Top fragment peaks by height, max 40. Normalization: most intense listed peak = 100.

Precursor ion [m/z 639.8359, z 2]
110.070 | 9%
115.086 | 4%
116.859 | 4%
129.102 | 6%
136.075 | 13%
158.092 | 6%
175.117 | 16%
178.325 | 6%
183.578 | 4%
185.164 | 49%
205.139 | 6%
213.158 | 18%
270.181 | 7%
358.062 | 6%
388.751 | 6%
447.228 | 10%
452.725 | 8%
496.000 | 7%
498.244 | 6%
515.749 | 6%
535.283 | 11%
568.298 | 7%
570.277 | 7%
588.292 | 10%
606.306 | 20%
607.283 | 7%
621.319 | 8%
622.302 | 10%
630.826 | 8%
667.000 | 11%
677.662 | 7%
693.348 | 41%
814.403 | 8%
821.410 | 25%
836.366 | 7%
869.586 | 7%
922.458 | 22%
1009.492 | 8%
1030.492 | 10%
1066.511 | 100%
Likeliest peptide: LVGSTQSASSSVR [0.99]
Modifications: none
Elemental formula: C51H91N17O21
Share of listed intensity explained: 60%
Cleavages seen: 7 of 12
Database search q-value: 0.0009
Peak annotations: 158.092 y1-NH3, 175.117 y1, 185.164 a2, 213.158 b2, 270.181 b3, 452.725 y9-H2O 2+, 535.283 y5, 630.826 precursor-H2O 2+, 693.348 y7, 821.410 y8, 922.458 y9, 1009.492 y10, 1066.511 y11

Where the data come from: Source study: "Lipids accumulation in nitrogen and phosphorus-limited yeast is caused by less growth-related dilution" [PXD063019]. Species listed for the study: Yarrowia lipolytica and Rhodotorula toruloides. Recorded for this sample: strain: IFO0880; material: cells; method: label-free data-dependent acquisition, Orbitrap Fusion Lumos. enzyme=trypsin. Spectra were acquired by HCD fragmentation.